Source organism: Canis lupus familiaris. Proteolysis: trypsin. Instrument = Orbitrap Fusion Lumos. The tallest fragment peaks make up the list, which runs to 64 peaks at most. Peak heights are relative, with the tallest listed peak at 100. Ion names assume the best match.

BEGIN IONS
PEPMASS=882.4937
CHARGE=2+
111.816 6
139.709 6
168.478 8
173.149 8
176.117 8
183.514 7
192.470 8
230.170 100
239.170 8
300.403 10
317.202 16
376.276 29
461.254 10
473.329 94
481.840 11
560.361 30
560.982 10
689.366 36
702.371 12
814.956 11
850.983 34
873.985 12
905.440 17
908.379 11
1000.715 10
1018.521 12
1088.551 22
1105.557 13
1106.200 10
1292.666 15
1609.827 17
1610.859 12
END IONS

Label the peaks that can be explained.
y1+ (376.276), y2+ (473.329), y3+ (560.361), b1+ (317.202), b3+ (461.254), b5+ (689.366), b7+ (905.440), b8+ (1018.521), b9+ (1105.557), parent-NH3++ (873.985), whole tag (230.170)

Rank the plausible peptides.
1. [TMT6plex]-SGSLDSELSVSPK[TMT6plex], probability 99%